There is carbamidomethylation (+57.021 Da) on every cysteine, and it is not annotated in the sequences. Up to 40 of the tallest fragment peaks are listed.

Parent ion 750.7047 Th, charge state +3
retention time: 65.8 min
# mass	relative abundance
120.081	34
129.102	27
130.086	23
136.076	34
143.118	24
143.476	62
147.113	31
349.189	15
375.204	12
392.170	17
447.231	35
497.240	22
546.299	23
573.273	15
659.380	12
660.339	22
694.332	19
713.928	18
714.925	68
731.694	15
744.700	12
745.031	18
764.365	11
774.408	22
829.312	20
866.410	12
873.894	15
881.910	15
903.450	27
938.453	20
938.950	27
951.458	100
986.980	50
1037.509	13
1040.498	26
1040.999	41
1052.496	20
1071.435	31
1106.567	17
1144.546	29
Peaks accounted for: 147.113 (y1), 349.189 (y3), 660.339 (y6), 1144.546 (y10), 881.910 (y15^2), 938.453 (y16^2), 1040.498 (y18^2), 731.694 (y19^3), 375.204 (b4), 1106.567 (b10), 129.102 (y1-H2O), 130.086 (y1-NH3), 143.118 (a2), 744.700 (precursor-H2O^3), 745.031 (precursor-NH3^3), 120.081 (imm F), 938.950 (y16^2 iso1), 1040.999 (y18^2 iso1)
Best match: GLGFLQEIPIPSNWPVDAMK + a potassium ion in place of a proton (+37.956 Da) (site open), 0.40
Observed mass: 2249.092 Da

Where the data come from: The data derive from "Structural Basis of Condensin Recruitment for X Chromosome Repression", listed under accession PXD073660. Species of origin: Caenorhabditis elegans. The sample: treatment: BS3 cross-linking; dose: 0.5 mM BS3; extract: in-gel trypsin digest of cross-linked bands. Peptides were produced with trypsin as the protease. Note that the instrument was Orbitrap Ascend.